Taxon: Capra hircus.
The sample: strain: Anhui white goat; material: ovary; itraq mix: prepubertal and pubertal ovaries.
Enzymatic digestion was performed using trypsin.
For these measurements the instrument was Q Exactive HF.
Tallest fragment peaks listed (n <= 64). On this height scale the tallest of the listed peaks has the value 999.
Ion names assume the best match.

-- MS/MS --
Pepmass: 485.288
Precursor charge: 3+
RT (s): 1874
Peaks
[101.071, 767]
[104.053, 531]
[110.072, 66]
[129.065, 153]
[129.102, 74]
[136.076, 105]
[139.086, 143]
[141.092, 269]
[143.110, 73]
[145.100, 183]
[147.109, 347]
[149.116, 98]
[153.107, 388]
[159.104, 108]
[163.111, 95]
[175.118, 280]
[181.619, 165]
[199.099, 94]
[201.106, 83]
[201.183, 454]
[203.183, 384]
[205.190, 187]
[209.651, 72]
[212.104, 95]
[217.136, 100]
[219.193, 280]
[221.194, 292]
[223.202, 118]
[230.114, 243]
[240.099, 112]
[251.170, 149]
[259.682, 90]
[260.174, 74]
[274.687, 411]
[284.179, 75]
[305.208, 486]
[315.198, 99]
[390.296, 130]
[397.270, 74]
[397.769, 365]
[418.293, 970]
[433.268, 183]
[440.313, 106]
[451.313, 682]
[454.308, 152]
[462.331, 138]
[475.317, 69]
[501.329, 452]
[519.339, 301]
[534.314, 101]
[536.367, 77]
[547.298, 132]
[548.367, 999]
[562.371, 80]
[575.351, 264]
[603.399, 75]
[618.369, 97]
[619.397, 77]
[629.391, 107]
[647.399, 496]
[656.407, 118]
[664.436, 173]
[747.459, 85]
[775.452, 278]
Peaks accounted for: 451.313 -> y1; 548.367 -> y2; 274.687 -> y2²⁺; 418.293 -> b1; 519.339 -> b2; 647.399 -> b3; 775.452 -> b4; 501.329 -> b2-H2O; 629.391 -> b3-H2O; 390.296 -> a1; 619.397 -> a3; 747.459 -> a4; 101.071 -> imm(Q); 104.053 -> imm(M); 305.208 -> cleaved tag
Candidate sequences:
1. [+304.2054]-ITQQMPK[+304.2054] 90%
Elemental formula: C50[13C]14H112N16[15N]2O17S
Cleavages seen: 6 of 6
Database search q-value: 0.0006
Observed mass: 1452.842 Da